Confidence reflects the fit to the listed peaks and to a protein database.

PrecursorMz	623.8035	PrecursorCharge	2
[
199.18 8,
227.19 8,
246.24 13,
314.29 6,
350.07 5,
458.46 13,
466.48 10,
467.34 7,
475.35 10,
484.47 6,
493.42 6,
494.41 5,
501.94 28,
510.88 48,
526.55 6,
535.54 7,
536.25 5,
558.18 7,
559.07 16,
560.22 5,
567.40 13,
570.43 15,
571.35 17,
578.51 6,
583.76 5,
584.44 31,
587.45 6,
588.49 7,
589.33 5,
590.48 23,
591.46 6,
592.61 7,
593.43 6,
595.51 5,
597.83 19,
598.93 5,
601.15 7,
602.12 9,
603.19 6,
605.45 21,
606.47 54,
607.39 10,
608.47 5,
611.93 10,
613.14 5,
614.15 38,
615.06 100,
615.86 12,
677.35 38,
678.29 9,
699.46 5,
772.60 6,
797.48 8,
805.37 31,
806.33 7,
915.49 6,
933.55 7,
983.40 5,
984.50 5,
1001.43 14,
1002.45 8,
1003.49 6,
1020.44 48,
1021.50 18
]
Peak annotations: 615.06 = parent-H2O 2+ | 1020.44 = y9 | 510.88 = y9 2+ | 677.35 = y6 | 805.37 = y7 | 501.94 = y9-H2O 2+ | 590.48 = y5 | 1021.50 = y9 isotope | 570.43 = b5 | 1001.43 = b9 | 246.24 = y2 | 567.40 = y10 2+ | 475.35 = y4 | 678.29 = y6 isotope | 227.19 = b2 | 199.18 = a2 | 806.33 = y7 isotope | 933.55 = y8 | 314.29 = b3 | 591.46 = y5 isotope | 772.60 = b7 | 915.49 = y8-H2O
Putative IDs:
1. ILSQQSDNDAR, 99%
Modifications: none
Precursor mass error: -2.0 ppm
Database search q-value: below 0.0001
Source protein: DAGKc domain-containing protein (A0A8W8KCQ2)
Protein positions: 403-413
Organism: Magallana gigas
Observed mass: 1245.592 Da

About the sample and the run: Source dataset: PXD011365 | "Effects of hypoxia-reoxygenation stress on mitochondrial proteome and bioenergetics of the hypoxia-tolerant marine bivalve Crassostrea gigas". This sample is of Magallana gigas origin. Experimental condition: material: gill mitochondria; extract: phosphoprotein-enriched mitochondrial proteins. For digestion, trypsin was used. MS2 resolution: low (0.5 m/z tolerance).